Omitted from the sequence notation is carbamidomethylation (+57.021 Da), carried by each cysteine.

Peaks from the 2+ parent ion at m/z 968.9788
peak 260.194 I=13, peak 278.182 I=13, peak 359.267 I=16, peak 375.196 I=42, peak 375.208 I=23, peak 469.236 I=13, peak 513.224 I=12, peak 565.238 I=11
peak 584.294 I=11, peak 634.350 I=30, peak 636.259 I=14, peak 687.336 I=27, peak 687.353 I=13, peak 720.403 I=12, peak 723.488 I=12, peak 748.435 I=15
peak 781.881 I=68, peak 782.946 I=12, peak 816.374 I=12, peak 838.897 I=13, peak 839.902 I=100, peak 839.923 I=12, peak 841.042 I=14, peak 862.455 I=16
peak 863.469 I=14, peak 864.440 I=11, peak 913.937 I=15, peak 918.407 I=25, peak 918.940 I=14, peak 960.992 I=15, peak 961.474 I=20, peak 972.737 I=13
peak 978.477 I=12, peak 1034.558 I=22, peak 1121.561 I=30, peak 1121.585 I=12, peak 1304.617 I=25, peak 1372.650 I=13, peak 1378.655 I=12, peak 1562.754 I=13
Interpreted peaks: 260.194 [y2], 359.267 [y3], 375.208 [b3], 634.350 [y6], 687.353 [b6], 781.881 [y15 2+], 816.374 [b7], 838.897 [y16 2+], 862.455 [y8], 1034.558 [y10], 1121.585 [y11], 1372.650 [b13-H2O], 1378.655 [y13], 1562.754 [y15]
Candidate peptides:
- IFNPSQESTADLSGMVLK (confidence 0.99)
Chemical formula: C84H137N21O29S
Precursor error: -9.4 ppm
Matched intensity: 35%
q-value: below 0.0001
Neutral mass: 1935.943 Da

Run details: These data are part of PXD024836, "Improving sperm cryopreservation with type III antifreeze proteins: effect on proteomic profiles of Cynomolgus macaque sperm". Recorded for this sample: organism: Macaca fascicularis; material: sperm. Proteolysis: trypsin. The measurements were made on timsTOF Pro.